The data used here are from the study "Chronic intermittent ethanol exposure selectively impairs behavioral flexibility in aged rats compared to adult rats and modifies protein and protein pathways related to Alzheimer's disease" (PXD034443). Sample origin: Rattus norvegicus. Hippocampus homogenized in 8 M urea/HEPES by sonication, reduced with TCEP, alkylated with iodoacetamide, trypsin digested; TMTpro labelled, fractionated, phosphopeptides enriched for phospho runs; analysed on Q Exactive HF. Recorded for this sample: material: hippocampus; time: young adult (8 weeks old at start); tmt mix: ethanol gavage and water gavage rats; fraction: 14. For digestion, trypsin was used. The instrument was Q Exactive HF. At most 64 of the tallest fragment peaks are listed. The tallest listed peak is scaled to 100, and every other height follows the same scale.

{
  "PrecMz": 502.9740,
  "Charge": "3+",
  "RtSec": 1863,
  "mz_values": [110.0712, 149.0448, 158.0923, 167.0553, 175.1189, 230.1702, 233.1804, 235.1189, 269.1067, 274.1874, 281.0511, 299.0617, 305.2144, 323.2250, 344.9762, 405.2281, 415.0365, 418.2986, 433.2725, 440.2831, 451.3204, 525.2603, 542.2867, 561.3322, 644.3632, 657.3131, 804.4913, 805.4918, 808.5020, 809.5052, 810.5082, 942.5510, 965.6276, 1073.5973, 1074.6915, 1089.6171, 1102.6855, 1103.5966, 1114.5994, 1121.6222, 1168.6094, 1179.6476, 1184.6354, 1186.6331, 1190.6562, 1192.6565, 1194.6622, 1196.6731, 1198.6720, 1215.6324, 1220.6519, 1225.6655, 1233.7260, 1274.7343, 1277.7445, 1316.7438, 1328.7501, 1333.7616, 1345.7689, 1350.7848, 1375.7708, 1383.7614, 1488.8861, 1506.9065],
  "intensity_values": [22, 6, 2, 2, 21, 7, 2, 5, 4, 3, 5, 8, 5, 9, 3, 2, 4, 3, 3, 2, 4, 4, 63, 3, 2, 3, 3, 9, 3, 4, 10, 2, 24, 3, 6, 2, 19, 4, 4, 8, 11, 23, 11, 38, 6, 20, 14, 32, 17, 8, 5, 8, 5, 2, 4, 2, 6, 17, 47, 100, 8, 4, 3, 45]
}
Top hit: [+304.2071]-LK[+304.2071]DHMVR (confidence 0.99)
Modifications: a TMTpro tag on the N-terminus and a TMTpro tag on K2
Precursor mass error: +0.3 ppm
Matched intensity: 31%
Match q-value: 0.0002
Observed mass: 1505.900 Da
Residues whose order the peaks leave open: none
Fragment assignments: 110.07: immonium H | 158.09: y1-NH3 | 175.12: y1 | 274.19: y2 | 305.21: whole tag | 405.23: y3 | 418.30: b1 | 525.26: y4-NH3 | 542.29: y4 | 657.31: y5 | 965.63: b3 | 1074.69: a4 | 1089.62: y6 | 1102.69: b4 | 1233.73: b5 | 1506.91: precursor